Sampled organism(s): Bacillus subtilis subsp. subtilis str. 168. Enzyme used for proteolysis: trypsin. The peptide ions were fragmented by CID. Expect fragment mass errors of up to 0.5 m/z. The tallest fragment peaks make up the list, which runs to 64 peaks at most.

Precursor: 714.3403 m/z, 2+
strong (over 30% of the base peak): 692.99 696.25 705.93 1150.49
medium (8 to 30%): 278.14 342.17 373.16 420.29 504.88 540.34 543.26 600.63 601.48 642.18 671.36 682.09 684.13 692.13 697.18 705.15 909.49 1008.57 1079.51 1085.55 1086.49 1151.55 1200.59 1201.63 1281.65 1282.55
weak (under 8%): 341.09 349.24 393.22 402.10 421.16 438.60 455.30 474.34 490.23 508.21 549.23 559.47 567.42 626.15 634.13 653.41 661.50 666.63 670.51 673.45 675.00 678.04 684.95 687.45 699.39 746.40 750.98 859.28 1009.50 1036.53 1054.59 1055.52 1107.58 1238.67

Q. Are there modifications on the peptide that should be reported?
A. Yes, it carries carbamylation on the N-terminus.

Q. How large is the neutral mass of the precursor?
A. Using (m/z − 1.00728) × 2, the mass is 1426.666 Da.

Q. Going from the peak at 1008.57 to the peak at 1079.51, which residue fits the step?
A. Between the peaks lies a gap of 70.94, matching alanine (A), for which the residue mass is 71.04.

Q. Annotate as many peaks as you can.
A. 278.14 = y2 +MK; 349.24 = y3 +A; 420.29 = y4 +A; 342.17 = y6++ +YV; 642.18 = y11++; 746.40 = b6; 909.49 = b7 +Y; 1008.57 = b8 +V; 504.88 = b8++; 1079.51 = b9 +A; 540.34 = b9++; 1150.49 = b10 +A; 1281.65 = b11 +M; 705.15 = prec-H2O++; 1009.50 = b8 isotope; 1151.55 = b10 isotope; 1282.55 = b11 isotope

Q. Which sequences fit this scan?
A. [Carbamyl]-TMGQREYVAAMK 0.85